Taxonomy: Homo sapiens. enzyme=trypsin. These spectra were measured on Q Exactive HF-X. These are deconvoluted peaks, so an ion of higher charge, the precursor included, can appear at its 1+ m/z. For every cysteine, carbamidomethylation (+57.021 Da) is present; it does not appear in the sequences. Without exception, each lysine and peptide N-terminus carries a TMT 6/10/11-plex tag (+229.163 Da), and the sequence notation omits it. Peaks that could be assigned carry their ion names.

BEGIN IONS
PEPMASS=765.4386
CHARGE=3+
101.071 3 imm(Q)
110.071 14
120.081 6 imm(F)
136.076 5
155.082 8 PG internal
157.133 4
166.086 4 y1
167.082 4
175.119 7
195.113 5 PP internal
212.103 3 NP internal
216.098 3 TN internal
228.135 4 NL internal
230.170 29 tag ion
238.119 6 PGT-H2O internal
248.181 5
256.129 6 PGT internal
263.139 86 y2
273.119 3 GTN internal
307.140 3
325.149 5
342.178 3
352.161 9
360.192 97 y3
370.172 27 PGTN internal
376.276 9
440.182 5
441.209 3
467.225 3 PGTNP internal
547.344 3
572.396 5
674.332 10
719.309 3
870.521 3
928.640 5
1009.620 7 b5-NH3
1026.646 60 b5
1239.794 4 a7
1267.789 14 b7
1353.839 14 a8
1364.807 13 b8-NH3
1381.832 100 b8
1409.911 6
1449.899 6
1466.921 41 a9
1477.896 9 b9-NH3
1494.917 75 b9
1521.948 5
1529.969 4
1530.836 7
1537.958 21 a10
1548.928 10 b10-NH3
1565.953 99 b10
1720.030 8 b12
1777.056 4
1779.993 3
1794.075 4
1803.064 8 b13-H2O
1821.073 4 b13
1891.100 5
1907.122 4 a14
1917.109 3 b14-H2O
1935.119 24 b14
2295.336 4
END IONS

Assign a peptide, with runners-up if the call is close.
RKPADLQNLAPGTNPPF
Confidence: high, 99%

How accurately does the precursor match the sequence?
Theoretical m/z 765.4389; mass error -0.4 ppm.

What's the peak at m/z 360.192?
At m/z 360.192: y3, corresponding to the last 3 residues (PPF), charge 1+.